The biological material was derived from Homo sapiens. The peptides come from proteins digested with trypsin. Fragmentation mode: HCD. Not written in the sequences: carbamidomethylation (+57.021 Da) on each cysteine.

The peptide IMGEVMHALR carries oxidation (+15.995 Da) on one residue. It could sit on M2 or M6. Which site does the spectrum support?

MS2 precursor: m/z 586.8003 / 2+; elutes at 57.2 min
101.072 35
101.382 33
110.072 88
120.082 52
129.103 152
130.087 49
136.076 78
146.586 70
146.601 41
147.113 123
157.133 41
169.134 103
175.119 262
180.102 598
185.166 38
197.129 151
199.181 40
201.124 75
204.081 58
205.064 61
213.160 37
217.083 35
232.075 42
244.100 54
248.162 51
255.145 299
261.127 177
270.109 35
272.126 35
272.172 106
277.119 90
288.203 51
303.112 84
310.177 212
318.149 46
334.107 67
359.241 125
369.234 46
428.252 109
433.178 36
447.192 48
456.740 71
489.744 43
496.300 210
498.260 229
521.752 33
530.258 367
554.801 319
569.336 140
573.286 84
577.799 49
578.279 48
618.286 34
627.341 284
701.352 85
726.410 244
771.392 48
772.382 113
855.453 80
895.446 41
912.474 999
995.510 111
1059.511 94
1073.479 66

Result: site M2, IM[+15.9949]GEVMHALR. The assignment to M2 agrees with y5 at 627.341, y6 at 726.410 and y8 at 912.474, while the assignment to M6 does not.

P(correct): 99%
Fragment annotation:
110.072: Imm-H
175.119: y1
197.129: b2-CH4SO
205.064: internal M[+15.9949]G
261.127: b2
288.203: y2
318.149: b3
334.107: internal M[+15.9949]GE
359.241: y3
433.178: internal M[+15.9949]GEV
447.192: b4
456.740: y8^2+
496.300: y4
498.260: y9-CH4SO^2+
530.258: y9^2+
554.801: parent-CH4SO^2+
577.799: parent-H2O^2+
627.341: y5
726.410: y6
855.453: y7
895.446: y8-NH3
912.474: y8
995.510: y9-CH4SO
1059.511: y9